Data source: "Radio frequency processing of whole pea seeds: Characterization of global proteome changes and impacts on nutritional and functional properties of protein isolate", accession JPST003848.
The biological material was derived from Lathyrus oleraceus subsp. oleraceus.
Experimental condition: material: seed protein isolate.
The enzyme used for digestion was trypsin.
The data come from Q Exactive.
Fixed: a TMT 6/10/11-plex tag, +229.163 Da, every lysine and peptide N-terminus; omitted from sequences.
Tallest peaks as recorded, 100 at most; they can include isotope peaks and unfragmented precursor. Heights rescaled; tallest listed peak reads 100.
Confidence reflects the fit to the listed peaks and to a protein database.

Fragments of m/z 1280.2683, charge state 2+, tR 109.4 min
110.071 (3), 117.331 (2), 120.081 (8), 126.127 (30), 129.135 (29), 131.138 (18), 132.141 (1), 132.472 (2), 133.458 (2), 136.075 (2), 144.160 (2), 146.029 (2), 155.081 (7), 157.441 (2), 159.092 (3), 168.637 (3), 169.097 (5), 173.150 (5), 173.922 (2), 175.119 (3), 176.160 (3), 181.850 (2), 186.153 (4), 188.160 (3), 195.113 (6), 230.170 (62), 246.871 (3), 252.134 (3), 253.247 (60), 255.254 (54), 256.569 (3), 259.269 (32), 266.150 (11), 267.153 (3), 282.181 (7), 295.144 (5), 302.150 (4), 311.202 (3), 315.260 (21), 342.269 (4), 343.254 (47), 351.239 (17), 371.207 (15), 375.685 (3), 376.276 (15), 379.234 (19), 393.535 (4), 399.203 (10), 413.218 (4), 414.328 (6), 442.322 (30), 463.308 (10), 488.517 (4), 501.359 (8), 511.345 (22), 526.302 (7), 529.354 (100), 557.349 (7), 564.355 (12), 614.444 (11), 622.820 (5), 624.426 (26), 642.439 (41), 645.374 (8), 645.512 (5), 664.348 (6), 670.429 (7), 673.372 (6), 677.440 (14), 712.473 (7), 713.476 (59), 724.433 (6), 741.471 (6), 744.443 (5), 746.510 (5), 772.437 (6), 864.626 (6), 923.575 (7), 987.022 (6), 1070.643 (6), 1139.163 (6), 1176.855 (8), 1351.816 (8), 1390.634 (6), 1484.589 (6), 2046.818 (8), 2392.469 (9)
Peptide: IVSIAPPGFPPAIFFVLTSK (prob. 99%)
PTMs: only the fixed ones
Monoisotopic mass: 2558.5282 Da
Error: -2.4 ppm
Intensity explained: 65%
Source protein: Enoyl reductase (ER) domain-containing protein (KIW84_012628, A0A9D5BI80)
Protein's organism: Pisum sativum
Stretches of unproven order: P6-P10, P11-I13, F15-V16
Explained peaks: 376.276 -> y1 | 463.308 -> y2 | 564.355 -> y3 | 677.440 -> y4 | 923.575 -> y6 | 1070.643 -> y7 | 1351.816 -> y10 | 343.254 -> b1 | 442.322 -> b2 | 529.354 -> b3 | 642.439 -> b4 | 713.476 -> b5 | 511.345 -> b3-H2O | 624.426 -> b4-H2O | 315.260 -> a1 | 414.328 -> a2 | 501.359 -> a3 | 614.444 -> a4 | 155.081 -> int. PG | 169.097 -> int. AP | 195.113 -> int. PP | 252.134 -> int. PPG | 266.150 -> int. APP | 282.181 -> int. IAP | 295.144 -> int. FF | 302.150 -> int. PGF | 379.234 -> int. IAPP | 399.203 -> int. PPGF | 413.218 -> int. FPPA | 526.302 -> int. PPAIF | 673.372 -> int. PPAIFF | 120.081 -> imm. F | 230.170 -> tag ion | 126.127 -> reporter ion | 129.135 -> reporter ion | 131.138 -> reporter ion | 132.141 -> reporter ion isotope | 267.153 -> int. APP isotope